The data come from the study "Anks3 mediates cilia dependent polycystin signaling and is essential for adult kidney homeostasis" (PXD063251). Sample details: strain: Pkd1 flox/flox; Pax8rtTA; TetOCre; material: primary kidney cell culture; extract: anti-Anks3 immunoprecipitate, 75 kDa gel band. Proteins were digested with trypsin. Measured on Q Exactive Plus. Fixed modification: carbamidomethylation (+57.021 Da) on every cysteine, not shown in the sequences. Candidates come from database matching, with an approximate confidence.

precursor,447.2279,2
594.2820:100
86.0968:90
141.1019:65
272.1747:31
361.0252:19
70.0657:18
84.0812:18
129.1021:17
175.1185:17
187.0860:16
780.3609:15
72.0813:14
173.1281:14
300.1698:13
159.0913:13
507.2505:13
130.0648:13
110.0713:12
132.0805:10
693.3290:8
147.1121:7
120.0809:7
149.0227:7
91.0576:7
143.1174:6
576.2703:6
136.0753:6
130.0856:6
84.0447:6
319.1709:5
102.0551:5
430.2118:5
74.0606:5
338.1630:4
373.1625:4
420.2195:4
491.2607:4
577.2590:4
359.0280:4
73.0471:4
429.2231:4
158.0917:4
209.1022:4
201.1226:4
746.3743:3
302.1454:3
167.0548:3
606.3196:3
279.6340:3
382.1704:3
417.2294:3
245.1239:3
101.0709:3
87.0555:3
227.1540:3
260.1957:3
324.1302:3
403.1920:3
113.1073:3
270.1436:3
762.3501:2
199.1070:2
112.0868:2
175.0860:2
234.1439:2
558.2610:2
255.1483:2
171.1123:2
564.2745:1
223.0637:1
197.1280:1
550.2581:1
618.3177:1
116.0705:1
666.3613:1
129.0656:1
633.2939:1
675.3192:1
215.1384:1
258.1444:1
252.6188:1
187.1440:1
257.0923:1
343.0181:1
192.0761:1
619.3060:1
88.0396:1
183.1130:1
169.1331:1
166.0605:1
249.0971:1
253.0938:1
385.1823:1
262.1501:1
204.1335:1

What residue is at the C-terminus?
R = arginine.

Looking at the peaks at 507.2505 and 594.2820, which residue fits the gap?
Between the peaks lies a gap of 87.0315, matching serine (S), for which the residue mass is 87.0320.

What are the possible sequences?
LWSSTGSR (99%)

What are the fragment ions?
ion	m/z
y6	594.2820
immonium L/I	86.0968
a2	272.1747
y1	175.1185
y7	780.3609
b2	300.1698
immonium W	159.0913
y5	507.2505
y6-H2O	576.2703
y3	319.1709
immonium T	74.0606
y4	420.2195
y6-NH3	577.2590
y1-NH3	158.0917
y3-NH3	302.1454
y7-NH3++	382.1704
y2-NH3	245.1239
y4-NH3	403.1920
y7-H2O	762.3501
immonium R-NH3	112.0868
y2	262.1501

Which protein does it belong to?
Polyribonucleotide nucleotidyltransferase 1, mitochondrial (Pnpt1, Q8K1R3), residues 38 to 45.

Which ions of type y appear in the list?
y1, y2, y3, y4, y5, y6 and y7.

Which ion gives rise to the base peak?
m/z 594.2820 represents y6, namely the last 6 residues (SSTGSR), charge 1+.